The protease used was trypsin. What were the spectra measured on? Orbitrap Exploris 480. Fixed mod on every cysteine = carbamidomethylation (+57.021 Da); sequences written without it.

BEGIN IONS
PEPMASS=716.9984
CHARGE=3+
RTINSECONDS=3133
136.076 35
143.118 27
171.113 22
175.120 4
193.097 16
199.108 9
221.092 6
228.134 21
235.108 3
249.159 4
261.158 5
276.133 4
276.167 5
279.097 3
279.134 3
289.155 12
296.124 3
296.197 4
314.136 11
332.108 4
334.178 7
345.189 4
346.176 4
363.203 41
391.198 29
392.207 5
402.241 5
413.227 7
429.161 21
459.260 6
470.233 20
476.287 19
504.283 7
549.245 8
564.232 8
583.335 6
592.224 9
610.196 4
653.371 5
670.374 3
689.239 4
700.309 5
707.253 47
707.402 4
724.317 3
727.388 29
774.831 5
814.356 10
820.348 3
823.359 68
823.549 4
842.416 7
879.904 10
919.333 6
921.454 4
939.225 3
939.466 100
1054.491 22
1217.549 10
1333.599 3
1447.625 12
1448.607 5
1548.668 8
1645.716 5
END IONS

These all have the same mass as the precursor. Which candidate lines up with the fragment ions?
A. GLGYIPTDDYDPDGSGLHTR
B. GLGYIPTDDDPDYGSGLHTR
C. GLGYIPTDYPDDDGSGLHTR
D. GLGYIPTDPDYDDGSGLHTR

A
Number of matched b and y ions: 22 for A, 18 for B, 18 for C and 18 for D.

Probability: 99%
Identified fragments:
  175.120 y1
  276.167 y2
  413.227 y3
  583.335 y5
  670.374 y6
  727.388 y7
  842.416 y8
  939.466 y9
  470.233 y9++
  1054.491 y10
  1217.549 y11
  1447.625 y13
  724.317 y13++
  1548.668 y14
  774.831 y14++
  1645.716 y15
  823.359 y15++
  879.904 y16++
  171.113 b2
  228.134 b3
  391.198 b4
  504.283 b5
  921.454 y9-H2O
  814.356 y15-H2O++
  143.118 a2
  363.203 a4
  476.287 a5
  193.097 internal GY-CO
  199.108 internal PT
  221.092 internal GY
  279.097 internal DY
  296.124 internal PTD-H2O
  314.136 internal PTD
  332.108 internal TDD
  334.178 internal LGY
  429.161 internal PTDD
  592.224 internal PTDDY
  707.253 internal PTDDYD
  136.076 immonium Y